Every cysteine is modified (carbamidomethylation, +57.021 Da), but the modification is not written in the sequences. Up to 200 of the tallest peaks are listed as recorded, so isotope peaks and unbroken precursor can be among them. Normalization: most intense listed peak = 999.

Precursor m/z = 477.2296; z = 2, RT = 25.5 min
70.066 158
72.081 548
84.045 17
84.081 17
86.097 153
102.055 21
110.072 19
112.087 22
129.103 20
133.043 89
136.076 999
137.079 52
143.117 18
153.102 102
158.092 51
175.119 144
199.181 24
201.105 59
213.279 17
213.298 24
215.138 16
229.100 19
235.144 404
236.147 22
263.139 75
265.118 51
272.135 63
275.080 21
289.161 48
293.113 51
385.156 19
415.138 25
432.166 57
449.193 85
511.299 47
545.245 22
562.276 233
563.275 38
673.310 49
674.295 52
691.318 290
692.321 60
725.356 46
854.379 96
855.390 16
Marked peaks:
- imm(V), 72.081
- imm(E-H2O), 84.045
- imm(L/I), 86.097
- imm(E), 102.055
- imm(R-NH3), 112.087
- imm(C(cam)), 133.043
- imm(Y), 136.076
- imm(Y) isotope, 137.079
- y(1)-NH3, 158.092
- y(1), 175.119
- a(2), 235.144
- a(2) isotope, 236.147
- b(2), 263.139
- YE-CO internal, 265.118
- y(2)-NH3, 272.135
- CN internal, 275.080
- y(2), 289.161
- YE internal, 293.113
- y(3)-NH3, 432.166
- y(3), 449.193
- y(4)-NH3, 545.245
- y(4), 562.276
- y(4) isotope, 563.275
- y(5)-H2O, 673.310
- y(5)-NH3, 674.295
- y(5), 691.318
- y(5) isotope, 692.321
- y(6), 854.379
- y(6) isotope, 855.390
Proposed sequence: VYELCNR (99%)
Formula: C40H64N12O13S; Monoisotopic mass: 952.4437 Da; Share of listed intensity explained: 86%; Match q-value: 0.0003; Precursor neutral mass: 952.445 Da; Residues the ladder does not order: none

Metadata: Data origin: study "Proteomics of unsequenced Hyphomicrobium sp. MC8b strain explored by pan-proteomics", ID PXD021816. Sample: Hyphomicrobium sp. MC8b. Experimental condition: strain: MC8b; material: cells; medium: mineral minimal medium; time: exponential phase; genome: PRJEB40967. Protease for the digest: trypsin. The data come from Q Exactive HF.